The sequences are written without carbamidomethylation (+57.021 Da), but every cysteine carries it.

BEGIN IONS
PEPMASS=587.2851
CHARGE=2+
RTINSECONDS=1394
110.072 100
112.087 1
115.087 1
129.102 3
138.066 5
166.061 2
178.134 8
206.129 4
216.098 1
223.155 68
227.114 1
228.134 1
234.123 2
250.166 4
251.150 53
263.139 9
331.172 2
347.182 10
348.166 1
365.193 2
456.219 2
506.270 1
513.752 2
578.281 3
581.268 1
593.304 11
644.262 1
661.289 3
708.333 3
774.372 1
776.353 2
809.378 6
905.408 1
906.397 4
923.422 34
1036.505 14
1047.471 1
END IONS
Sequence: HLNTDSSRPF
P(correct): 99%
Runners-up: none close
PTMs: none
Formula: C50H76N16O17
Monoisotopic mass: 1172.5574 Da
Explained intensity: 90%
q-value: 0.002
Observed mass: 1172.556 Da
Cleavage: one end was not made by the enzyme
Explained peaks: 110.072 -> imm. H, 112.087 -> imm. R-NH3, 216.098 -> int NT, 223.155 -> a2, 228.134 -> int LN, 251.150 -> b2, 263.139 -> y2, 331.172 -> int SSR, 347.182 -> b3-H2O, 348.166 -> b3-NH3, 365.193 -> b3, 456.219 -> b8²⁺, 506.270 -> y4, 578.281 -> precursor-H2O²⁺, 581.268 -> b5, 593.304 -> y5, 708.333 -> y6, 809.378 -> y7, 905.408 -> y8-H2O, 906.397 -> y8-NH3, 923.422 -> y8, 1036.505 -> y9

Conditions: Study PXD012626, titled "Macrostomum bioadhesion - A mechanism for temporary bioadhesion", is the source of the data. This sample is of Macrostomum lignano origin. Sample conditions: strain: DV1; material: adhesive footprints. The peptides result from digestion with chymotrypsin. MS2 spectra: HCD, acquired on Q Exactive.